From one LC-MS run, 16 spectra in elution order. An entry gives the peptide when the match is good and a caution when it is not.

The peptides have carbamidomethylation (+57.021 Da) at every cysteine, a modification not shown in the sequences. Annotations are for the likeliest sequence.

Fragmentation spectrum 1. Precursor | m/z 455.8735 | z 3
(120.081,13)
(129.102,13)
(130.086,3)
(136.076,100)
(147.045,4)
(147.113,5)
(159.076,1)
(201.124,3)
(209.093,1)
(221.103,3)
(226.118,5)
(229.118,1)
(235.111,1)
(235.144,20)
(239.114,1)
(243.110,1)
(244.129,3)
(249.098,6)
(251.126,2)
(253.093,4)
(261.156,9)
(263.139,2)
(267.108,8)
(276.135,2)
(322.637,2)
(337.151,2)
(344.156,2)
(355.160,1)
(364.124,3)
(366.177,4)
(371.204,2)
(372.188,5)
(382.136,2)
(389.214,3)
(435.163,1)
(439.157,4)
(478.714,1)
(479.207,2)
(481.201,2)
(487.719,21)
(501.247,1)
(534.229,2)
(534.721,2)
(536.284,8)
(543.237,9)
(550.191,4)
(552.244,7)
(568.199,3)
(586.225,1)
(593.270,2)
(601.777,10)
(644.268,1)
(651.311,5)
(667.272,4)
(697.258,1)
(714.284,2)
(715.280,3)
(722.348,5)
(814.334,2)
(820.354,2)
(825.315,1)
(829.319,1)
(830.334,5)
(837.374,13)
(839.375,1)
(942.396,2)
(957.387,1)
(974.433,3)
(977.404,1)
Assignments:
y1 +K: 147.113
y2 +N: 261.156
y3 +Q: 389.214
y4 +F: 536.284
y5 +D: 651.311
y6 +A: 722.348
y7 +D: 837.374
y8 +H: 974.433
y8^2: 487.719
y9^2 +E: 552.244
y10^2 +V: 601.777
b2 +YV: 263.139
b5 +EHD: 644.268
b5^2: 322.637
b7 +AD: 830.334
b8 +F: 977.404
y1-18: 129.102
y1-17: 130.086
y2-17: 244.129
y3-18: 371.204
y3-17: 372.188
y7-17: 820.354
y8-18^2: 478.714
y8-17^2: 479.207
y9-18^2: 543.237
y10-17^2: 593.270
a2: 235.144
internal VE-28: 201.124
internal VE: 229.118
internal EH-28: 239.114
internal QN: 243.110
internal EH-18: 249.098
internal HD: 253.093
internal EH: 267.108
internal FQ: 276.135
internal EHD-18: 364.124
internal VEH: 366.177
internal EHD: 382.136
internal HDAD: 439.157
imm F: 120.081
imm Y: 136.076
Peptide: YVEHDADFQNK 99%
Mass error: -0.7 ppm; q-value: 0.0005; Species: Aspergillus oryzae; Order taken from the database: none

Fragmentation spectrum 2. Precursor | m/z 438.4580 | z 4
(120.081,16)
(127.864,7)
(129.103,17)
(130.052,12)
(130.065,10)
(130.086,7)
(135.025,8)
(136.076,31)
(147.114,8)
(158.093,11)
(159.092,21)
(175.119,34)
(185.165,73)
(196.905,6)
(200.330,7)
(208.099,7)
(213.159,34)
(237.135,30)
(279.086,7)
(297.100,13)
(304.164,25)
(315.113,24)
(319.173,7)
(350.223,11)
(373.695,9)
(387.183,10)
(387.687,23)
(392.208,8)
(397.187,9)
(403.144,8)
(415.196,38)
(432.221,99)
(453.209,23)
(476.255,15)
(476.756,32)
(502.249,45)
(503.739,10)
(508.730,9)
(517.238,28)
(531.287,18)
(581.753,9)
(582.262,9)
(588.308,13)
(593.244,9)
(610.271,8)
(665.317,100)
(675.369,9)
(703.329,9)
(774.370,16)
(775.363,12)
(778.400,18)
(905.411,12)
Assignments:
y1 +R: 175.119
y2 +E: 304.164
y3 +Q: 432.221
y4 +V: 531.287
y5 +G: 588.308
b5: 703.329
b6 +A: 774.370
b6^2: 387.687
b7 +M: 905.411
b7^2: 453.209
b8^2 +Q: 517.238
b9^2 +E: 581.753
b10^2 +G: 610.271
y1-17: 158.093
y3-17: 415.196
y3-17^2: 208.099
b8-17^2: 508.730
imm W: 159.092
Peptide: WEHLHAMQEGVQER at M+1 99%
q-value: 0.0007; Species: Aspergillus oryzae; Order taken from the database: W1-H5

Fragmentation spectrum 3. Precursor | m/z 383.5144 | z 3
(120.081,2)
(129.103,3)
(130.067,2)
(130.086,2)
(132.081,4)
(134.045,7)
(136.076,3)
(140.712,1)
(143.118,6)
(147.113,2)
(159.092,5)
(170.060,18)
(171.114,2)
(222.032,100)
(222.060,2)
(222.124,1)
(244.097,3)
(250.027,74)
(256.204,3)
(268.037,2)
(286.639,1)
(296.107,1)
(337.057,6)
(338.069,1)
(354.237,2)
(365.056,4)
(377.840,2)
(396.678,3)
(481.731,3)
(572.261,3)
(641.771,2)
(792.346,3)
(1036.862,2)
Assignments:
y1 +K: 147.113
y4 +HQC: 572.261
y6 +GY: 792.346
y6^2: 396.678
y8^2 +GL: 481.731
y1-18: 129.103
y1-17: 130.086
parent-17^3: 377.840
imm Y: 136.076
imm W: 159.092
Peptide: WGLGYHQCK 85%
Mass error: -1.7 ppm; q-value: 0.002; Species: Aspergillus oryzae; Order taken from the database: G2-L3, G4-Y5, H6-C8

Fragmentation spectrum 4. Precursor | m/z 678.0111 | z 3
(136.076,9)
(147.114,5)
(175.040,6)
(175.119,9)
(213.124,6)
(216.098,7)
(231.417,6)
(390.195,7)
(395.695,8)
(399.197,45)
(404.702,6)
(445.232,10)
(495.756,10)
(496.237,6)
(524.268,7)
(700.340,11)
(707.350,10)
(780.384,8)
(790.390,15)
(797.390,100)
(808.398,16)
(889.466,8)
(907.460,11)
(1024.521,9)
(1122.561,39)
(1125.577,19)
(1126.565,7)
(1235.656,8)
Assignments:
y1 +R: 175.119
y6: 700.340
y7 +P: 797.390
y7^2: 399.197
y10 +GGI: 1024.521
y11 +T: 1125.577
b6: 707.350
b7 +T: 808.398
b7^2: 404.702
b8 +V: 907.460
b11 +TGG: 1122.561
b12 +I: 1235.656
y4-18: 524.268
y7-18^2: 390.195
b7-18: 790.390
b7-18^2: 395.695
b8-18: 889.466
b8-18^2: 445.232
b9-18^2: 495.756
internal TGG: 216.098
Peptide: HVNIDQTVTGGIPGTTEHR 90%
Mass error: -0.9 ppm; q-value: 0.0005; Species: Aspergillus oryzae; Order taken from the database: H1-Q6, G14-H18

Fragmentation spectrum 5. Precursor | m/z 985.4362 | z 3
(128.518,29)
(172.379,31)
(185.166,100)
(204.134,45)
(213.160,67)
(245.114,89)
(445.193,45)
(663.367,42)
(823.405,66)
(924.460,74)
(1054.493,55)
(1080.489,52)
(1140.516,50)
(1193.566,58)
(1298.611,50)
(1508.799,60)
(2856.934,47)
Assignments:
y2 +GK: 204.134
y7: 663.367
y8 +C: 823.405
y9 +T: 924.460
y11 +SE: 1140.516
y13 +GT: 1298.611
b2 +IV: 213.160
b8: 1080.489
b9 +L: 1193.566
a2: 185.166
Peptide: IVYEM[+15.9949]HQYLDSDGSGTSETCASSTIGK at M+2 85%
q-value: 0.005; Species: Aspergillus oryzae; Order taken from the database: I1-V2, Y3-Y8, D10-S14, G15-T16, S17-E18, A21-I25, G26-K27

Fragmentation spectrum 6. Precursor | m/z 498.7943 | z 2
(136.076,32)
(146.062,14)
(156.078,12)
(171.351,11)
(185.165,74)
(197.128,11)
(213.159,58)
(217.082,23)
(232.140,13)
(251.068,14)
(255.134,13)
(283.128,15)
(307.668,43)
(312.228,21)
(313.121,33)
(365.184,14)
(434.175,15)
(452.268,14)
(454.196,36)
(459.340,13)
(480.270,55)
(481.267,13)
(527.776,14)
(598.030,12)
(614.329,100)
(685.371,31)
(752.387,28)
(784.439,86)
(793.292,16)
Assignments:
y2 +GR: 232.140
y6: 614.329
y6^2: 307.668
y7 +A: 685.371
y8 +V: 784.439
b2 +IV: 213.159
b3 +V: 312.228
a2: 185.165
Peptide: IVVAPGLDGR 75%

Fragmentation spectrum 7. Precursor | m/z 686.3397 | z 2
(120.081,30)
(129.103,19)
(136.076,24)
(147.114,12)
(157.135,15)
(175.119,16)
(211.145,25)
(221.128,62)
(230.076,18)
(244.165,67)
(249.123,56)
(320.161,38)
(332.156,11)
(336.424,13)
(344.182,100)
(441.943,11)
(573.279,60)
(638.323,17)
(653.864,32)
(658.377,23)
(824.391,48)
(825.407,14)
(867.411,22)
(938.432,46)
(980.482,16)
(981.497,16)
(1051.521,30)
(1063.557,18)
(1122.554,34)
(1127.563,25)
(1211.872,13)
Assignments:
y1 +R: 175.119
y5: 638.323
y7 +GE: 824.391
y8 +N: 938.432
y9 +L: 1051.521
y10 +A: 1122.554
b2 +TF: 249.123
b3 +A: 320.161
a2: 221.128
imm F: 120.081
imm Y: 136.076
Peptide: TFALNGENVSYR at M+1 99%
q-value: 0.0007; Species: Aspergillus oryzae; Order taken from the database: T1-F2, G6-E7, N8-Y11

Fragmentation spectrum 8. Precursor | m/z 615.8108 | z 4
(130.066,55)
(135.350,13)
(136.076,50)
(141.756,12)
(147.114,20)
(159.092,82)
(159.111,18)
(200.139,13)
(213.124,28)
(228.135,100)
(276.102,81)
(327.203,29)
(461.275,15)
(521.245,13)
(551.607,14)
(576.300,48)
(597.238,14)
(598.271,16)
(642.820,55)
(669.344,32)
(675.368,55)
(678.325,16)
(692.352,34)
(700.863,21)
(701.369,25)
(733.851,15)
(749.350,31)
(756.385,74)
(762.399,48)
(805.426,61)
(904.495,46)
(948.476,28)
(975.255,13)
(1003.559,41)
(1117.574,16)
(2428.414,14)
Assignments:
y1 +K: 147.114
y4 +NSL: 461.275
y5 +D: 576.300
y6 +V: 675.368
y7 +S: 762.399
y8 +W: 948.476
b10^2: 642.820
b11^2 +V: 692.352
b12^2 +Q: 756.385
imm W: 159.092
Peptide: VWNHLHRPEDVQWSVDNSLK at M+1 90%
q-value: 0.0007; Species: Aspergillus oryzae; Order taken from the database: V1-D10, N17-L19

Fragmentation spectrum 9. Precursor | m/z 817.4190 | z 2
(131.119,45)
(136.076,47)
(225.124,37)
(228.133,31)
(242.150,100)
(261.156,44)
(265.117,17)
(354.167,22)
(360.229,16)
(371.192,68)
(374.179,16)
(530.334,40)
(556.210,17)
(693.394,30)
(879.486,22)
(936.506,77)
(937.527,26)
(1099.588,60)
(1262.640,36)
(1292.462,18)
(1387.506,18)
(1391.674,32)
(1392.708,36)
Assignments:
y2 +NK: 261.156
y3 +V: 360.229
y5 +GI: 530.334
y6 +Y: 693.394
y8 +SV: 879.486
y9 +G: 936.506
y10 +Y: 1099.588
y11 +Y: 1262.640
y12 +E: 1391.674
b2 +LQ: 242.150
b3 +E: 371.192
b2-17: 225.124
b3-17: 354.167
imm Y: 136.076
Peptide: LQEYYGSVYGIVNK at M+1 99%
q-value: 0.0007; Species: Aspergillus oryzae; Order taken from the database: L1-Q2, S7-V8, G10-I11, N13-K14

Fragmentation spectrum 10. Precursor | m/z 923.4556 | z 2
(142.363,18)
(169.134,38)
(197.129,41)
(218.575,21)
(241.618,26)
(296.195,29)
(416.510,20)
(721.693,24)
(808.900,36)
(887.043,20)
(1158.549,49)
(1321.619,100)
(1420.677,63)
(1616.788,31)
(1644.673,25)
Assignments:
y10: 1158.549
y11 +Y: 1321.619
y12 +V: 1420.677
y14 +PV: 1616.788
y14^2: 808.900
internal PV-28: 169.134
internal PV: 197.129
internal PVV: 296.195
Peptide: SAAPVVYTSYDYGSPLR 90%
Mass error: +1.2 ppm; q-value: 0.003; Species: Aspergillus oryzae; Order taken from the database: S1-A3, P4-V5, T8-R17

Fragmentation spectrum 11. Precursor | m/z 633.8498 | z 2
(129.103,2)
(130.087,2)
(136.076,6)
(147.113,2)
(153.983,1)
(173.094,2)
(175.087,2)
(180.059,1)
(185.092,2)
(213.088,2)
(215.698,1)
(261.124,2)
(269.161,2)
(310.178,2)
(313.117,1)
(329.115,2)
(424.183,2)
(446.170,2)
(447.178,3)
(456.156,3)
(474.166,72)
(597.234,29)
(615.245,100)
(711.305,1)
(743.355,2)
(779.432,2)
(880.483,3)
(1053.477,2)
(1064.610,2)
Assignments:
y1 +K: 147.113
y2 +Y: 310.178
y7: 779.432
y8 +T: 880.483
y10 +AL: 1064.610
y1-18: 129.103
y1-17: 130.087
b2-18: 185.092
imm Y: 136.076
Peptide: TTALTDLGIAYK 90%
Mass error: -1.3 ppm; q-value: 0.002; Species: Aspergillus oryzae; Order taken from the database: A3-L4, D6-A10

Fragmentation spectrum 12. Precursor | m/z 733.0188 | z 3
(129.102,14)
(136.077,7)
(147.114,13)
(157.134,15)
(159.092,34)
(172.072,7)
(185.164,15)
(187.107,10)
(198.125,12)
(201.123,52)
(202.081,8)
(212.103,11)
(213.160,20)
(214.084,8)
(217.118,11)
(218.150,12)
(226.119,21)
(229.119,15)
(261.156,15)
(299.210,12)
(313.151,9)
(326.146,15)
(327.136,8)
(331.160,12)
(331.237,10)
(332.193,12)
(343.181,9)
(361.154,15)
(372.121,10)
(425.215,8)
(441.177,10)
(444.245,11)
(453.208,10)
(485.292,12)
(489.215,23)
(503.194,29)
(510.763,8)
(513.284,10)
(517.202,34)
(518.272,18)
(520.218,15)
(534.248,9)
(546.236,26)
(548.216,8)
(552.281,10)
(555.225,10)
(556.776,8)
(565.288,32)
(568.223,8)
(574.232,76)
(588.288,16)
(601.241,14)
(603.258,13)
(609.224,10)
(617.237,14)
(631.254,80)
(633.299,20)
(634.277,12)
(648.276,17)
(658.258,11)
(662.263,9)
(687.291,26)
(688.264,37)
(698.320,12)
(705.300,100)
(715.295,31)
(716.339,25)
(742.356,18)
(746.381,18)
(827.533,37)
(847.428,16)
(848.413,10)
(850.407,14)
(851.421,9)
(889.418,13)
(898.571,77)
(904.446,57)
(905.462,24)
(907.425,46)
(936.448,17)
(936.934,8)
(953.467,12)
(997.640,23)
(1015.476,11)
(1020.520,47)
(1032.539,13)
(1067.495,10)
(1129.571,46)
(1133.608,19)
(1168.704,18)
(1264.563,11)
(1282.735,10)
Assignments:
y1 +K: 147.114
y3 +GG: 261.156
y4 +A: 332.193
y5 +W: 518.272
y6 +D: 633.299
y7 +I: 746.381
y8 +T: 847.428
y9 +G: 904.446
y11 +PQ: 1129.571
y11^2: 565.288
b5: 513.284
b8 +GGD: 742.356
b11 +PNN: 1067.495
y2-17: 187.107
y10-17: 1015.476
y11-17^2: 556.776
a2: 129.102
imm W: 159.092
Peptide: VGVWAGGDPNNPQGTIDWAGGK at M+1 98%
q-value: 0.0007; Species: Aspergillus oryzae; Order taken from the database: V1-A5, G6-D8, P9-N11, P12-Q13

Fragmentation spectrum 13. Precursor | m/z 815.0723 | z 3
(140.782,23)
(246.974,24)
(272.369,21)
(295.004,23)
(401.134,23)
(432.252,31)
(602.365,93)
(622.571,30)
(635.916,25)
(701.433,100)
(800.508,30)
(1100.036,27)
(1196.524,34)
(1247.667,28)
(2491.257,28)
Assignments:
y6: 602.365
y7 +V: 701.433
y8 +V: 800.508
y13: 1247.667
Peptide: GFCIGDHGGPVVDSSGTVVGIISGR 60%

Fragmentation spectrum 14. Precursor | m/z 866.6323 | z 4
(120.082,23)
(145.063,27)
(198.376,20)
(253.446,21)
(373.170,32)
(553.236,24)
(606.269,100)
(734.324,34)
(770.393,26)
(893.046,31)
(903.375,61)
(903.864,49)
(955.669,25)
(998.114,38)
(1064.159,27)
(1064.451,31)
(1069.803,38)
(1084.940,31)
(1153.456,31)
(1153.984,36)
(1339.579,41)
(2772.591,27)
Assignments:
y5: 606.269
y6 +Q: 734.324
y16^2: 903.375
y19^2 +TFD: 1084.940
y20^2 +H: 1153.456
b2 +SG: 145.063
b4 +LD: 373.170
imm F: 120.082
Peptide: SGLDTNSLLGSIHTFDPAAACDDTTFQPCSSR with a sodium ion in place of a proton (+21.982 Da) (unlocalised) 40%

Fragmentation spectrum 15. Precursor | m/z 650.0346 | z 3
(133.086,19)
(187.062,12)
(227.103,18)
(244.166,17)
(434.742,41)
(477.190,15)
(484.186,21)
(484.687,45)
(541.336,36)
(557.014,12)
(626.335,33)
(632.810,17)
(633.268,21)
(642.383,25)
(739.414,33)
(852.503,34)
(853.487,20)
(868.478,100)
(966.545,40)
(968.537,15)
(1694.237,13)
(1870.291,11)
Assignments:
y2 +PK: 244.166
y5 +PLS: 541.336
y6 +T: 642.383
y8 +PE: 868.478
y8^2: 434.742
b5: 626.335
b6 +I: 739.414
b7 +L: 852.503
b8 +N: 966.545
internal PE: 227.103
Peptide: LIDHFILNLPETPLSPK at M+1 99%
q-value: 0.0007; Species: Aspergillus oryzae; Order taken from the database: L1-F5, P10-E11, P13-S15, P16-K17

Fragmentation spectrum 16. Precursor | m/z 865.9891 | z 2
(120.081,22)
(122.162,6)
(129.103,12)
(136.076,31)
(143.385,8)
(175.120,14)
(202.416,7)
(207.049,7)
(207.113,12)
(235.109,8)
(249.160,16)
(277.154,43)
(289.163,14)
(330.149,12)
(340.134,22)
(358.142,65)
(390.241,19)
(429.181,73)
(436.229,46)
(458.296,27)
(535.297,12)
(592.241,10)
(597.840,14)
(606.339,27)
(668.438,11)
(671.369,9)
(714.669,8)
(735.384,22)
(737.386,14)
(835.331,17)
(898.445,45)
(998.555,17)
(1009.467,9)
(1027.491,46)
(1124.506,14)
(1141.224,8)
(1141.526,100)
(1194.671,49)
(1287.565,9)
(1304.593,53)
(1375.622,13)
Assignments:
y4: 458.296
y6 +PI: 668.438
y10: 998.555
y12 +PV: 1194.671
y12^2: 597.840
y13^2 +F: 671.369
b2 +LY: 277.154
b3 +L: 390.241
y1-18: 129.103
a2: 249.160
imm F: 120.081
imm Y: 136.076
Peptide: LYLFPVSGGEPIPLTK 90%
Mass error: -1.0 ppm; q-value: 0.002; Species: Aspergillus oryzae; Order taken from the database: L1-Y2, P5-V6, S7-E10, P11-I12, P13-K16

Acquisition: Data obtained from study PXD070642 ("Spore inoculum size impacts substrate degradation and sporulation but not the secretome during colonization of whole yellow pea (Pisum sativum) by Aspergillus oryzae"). Organisms in this study: Lathyrus oleraceus and Aspergillus oryzae RIB40. The study asks how spore inoculum size affects solid-state fermentation of whole yellow pea by Aspergillus oryzae, grown for 7 days. Aqueous extracts of colonized peas from different inoculum sizes were compared by secretome proteomics, alongside enzyme assays, colonization, biomass loss and sporulation. Experimental condition: material: aqueous extract of colonized pea; time: 7 days; medium: whole yellow pea (solid-state fermentation). For digestion, trypsin was used. The instrument used was Orbitrap Exploris 480.